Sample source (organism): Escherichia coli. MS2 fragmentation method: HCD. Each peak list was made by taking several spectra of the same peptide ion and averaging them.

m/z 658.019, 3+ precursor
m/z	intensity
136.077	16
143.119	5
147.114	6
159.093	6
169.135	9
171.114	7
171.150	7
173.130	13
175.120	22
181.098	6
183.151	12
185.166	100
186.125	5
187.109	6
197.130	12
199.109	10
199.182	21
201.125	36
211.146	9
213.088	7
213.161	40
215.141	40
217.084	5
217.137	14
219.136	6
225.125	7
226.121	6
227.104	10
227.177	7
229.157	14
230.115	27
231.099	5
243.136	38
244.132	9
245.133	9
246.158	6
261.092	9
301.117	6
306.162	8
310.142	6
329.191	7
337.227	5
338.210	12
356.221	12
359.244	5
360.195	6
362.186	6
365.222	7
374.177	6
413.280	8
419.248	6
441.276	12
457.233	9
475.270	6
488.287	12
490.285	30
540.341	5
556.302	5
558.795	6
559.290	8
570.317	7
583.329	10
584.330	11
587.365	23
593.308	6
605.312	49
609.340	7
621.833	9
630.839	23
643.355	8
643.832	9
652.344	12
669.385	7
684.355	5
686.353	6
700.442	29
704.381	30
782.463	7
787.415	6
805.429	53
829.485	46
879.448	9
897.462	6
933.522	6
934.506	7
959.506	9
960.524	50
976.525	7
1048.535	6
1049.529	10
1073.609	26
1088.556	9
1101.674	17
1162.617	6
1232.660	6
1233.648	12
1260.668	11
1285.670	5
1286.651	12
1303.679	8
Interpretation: LVDIVEPTEK(+43.01)TVDALMR 99%
Mods: carbamylation on K10 | Molecular formula: C85H146N22O29S | Calculated mass: 1971.0347 Da | Cleavages seen: 12 of 16 | Protein: Small ribosomal subunit protein uS10 (rpsJ, P0A7R5) | Protein positions: 73-89 | Taxon: Escherichia coli
Annotated peaks:
185.166 a(2)
805.429 y(7)
605.312 y(5)
213.161 b(2)
490.285 y(4)
704.381 y(6)
175.120 y(1)
441.276 b(4)
1286.651 y(11)-NH3
652.344 y(11)(2+)
457.233 DIVE internal
643.832 y(11)-NH3(2+)
1088.556 y(9)-NH3
959.506 y(8)-NH3
1303.679 y(11)
306.162 y(2)
413.280 a(4)
669.385 b(6)
976.525 y(8)
419.248 y(3)
787.415 y(7)-H2O
540.341 b(5)
1285.670 y(11)-H2O